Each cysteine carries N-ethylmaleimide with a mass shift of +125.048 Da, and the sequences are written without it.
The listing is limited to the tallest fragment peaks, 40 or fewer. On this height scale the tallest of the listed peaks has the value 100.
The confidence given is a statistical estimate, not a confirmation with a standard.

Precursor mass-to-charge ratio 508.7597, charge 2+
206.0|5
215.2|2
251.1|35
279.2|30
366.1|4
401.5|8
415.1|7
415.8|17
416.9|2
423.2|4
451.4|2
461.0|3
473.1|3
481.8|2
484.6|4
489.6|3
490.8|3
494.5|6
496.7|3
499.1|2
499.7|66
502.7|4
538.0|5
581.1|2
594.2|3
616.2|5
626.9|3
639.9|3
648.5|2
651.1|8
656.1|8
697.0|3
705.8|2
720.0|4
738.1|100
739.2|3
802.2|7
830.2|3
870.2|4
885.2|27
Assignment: MFSIDYIK (firm)
Chemical formula: C48H73N9O13S | Error: -0.0 ppm | Intensity explained: 71% | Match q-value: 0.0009 | Neutral mass: 1015.505 Da | Order not fixed by the main ion series: Y6-I7
Fragment annotation:
- 251.1: a2
- 279.2: b2
- 366.1: b3
- 423.2: y3
- 461.0: b4-H2O
- 499.7: prec-H2O++
- 538.0: y4
- 594.2: b5
- 651.1: y5
- 738.1: y6
- 870.2: b7
- 885.2: y7

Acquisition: The protein sample was treated with trypsin for digestion. The fragmentation method was CID, and the measurements were made on Orbitrap Fusion Lumos. Fragment tolerance: 0.5 m/z.